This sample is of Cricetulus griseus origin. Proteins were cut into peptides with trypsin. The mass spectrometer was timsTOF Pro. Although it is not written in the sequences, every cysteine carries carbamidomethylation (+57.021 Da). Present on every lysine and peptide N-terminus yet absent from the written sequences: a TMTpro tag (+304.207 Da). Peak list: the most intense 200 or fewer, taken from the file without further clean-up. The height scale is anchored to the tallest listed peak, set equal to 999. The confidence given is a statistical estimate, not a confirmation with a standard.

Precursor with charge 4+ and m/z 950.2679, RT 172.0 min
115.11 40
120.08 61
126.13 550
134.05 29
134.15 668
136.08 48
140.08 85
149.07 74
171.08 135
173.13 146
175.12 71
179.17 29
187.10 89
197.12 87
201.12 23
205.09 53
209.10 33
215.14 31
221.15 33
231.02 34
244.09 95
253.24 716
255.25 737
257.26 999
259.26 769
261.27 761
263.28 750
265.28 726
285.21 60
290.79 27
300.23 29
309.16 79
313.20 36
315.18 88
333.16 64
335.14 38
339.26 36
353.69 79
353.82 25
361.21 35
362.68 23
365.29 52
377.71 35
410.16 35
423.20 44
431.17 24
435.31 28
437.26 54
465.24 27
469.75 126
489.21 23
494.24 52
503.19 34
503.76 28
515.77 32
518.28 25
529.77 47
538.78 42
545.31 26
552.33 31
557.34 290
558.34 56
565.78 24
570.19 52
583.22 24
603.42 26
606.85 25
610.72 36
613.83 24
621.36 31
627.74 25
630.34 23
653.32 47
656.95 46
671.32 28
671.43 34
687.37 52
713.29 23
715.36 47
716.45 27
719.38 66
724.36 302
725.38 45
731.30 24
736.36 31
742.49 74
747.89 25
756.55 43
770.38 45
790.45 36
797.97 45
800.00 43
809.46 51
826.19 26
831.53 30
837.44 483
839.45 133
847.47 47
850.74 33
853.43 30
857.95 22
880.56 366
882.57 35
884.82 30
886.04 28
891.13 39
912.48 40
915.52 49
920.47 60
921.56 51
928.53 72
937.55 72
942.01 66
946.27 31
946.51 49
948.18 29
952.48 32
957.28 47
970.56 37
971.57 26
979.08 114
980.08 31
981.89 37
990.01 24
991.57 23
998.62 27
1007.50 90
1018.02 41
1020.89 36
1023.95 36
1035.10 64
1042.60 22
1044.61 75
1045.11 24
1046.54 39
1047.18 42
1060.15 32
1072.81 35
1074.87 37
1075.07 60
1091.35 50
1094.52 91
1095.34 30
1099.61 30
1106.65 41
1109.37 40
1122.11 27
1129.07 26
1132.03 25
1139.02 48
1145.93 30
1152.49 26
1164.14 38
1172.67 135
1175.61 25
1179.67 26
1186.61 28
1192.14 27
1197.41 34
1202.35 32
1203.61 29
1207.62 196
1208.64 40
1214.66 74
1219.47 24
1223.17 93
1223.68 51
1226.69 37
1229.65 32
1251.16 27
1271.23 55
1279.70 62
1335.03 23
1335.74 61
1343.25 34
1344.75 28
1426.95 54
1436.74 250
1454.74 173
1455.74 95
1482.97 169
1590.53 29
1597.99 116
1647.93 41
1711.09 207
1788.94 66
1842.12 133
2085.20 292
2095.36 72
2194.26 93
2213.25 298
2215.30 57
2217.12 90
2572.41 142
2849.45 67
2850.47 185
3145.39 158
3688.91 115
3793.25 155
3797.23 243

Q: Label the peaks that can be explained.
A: y1 +R (175.12), y5 (557.34), y8 +PLL (880.56), y9++ +K (656.95), y11 +GL (1482.97), y12 +D (1597.99), y13 +I (1711.09), y14 +M (1842.12), y14++ (921.56), y15++ +D (979.08), y16 +Q (2085.20), y17 +Q (2213.25), y18++ +M (1172.67), y19++ +T (1223.17), b1 +C (465.24), b3 +ST (653.32), b4 +A (724.36), b5 +I (837.44), b11 (1454.74), y15-NH3++ (970.56), y18-NH3++ (1164.14), y19-NH3++ (1214.66), b6-H2O (920.47), b7-H2O (1007.50), b9-H2O (1207.62), b11-H2O (1436.74), a1 (437.26), internal QTMQ (489.21), internal MQQD (503.19), tag reporter (126.13), tag reporter (134.15), y5 iso1 (558.34), b11 iso1 (1455.74)

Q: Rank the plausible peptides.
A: CSTAITSSLQTMQQDMIDGLKPLLPVSVR
How sure: 0.99

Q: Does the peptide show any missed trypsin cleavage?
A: There are none.

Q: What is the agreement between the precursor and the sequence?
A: The theoretical value, m/z 950.2669, yields a relative error of +1.0 ppm.